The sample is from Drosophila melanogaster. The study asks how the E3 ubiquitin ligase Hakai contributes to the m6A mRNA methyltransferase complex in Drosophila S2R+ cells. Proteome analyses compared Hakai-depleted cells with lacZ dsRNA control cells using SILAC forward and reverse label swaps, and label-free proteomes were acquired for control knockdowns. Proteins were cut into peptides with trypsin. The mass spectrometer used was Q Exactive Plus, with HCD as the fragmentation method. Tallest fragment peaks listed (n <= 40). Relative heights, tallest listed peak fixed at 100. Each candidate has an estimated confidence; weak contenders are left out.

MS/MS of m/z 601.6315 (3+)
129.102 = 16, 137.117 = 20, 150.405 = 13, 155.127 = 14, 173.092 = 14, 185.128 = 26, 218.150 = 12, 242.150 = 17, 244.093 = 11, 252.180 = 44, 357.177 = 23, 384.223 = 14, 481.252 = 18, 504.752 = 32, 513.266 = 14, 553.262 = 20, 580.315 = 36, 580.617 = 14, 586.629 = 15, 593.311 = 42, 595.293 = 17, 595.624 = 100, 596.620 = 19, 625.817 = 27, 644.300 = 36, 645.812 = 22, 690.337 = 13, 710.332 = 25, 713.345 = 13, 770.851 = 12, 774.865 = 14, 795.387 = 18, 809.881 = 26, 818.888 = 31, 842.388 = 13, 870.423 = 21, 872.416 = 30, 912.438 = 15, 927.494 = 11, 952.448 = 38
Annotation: 185.13: y1+ +R(+10); 384.22: y3+ +QA; 513.27: y4+ +E; 713.35: y6+ +AE; 357.18: y6++; 842.39: y7+ +E; 504.75: y8++ +R(+10); 625.82: y10++ +LE; 690.34: y11++ +E; 818.89: y13++ +QE; 553.26: b4+; 795.39: b6+ +LE; 481.25: b7++ +R(+10); 645.81: b10++ +EAE; 710.33: b11++ +E; 809.88: b13++ +QA; 595.62: precursor-H2O+++
Likeliest peptide: R(+10)QEELER(+10)EAEEQAR(+10)
Confidence: 99%
Mods: a heavy SILAC label on R1, a heavy SILAC label on R7 and a heavy SILAC label on R14; Molecular formula: C52[13C]18H117N13[15N]12O29; Monoisotopic mass: 1801.8697 Da; Share of listed intensity explained: 47%; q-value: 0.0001; Protein: GH07340p (Dmel\CG7556, Q9VWL4); Protein positions: 234-247; Organism: Drosophila melanogaster; Residues whose order the peaks leave open: Q2-E3, L5-E6, A9-E10, Q12-A13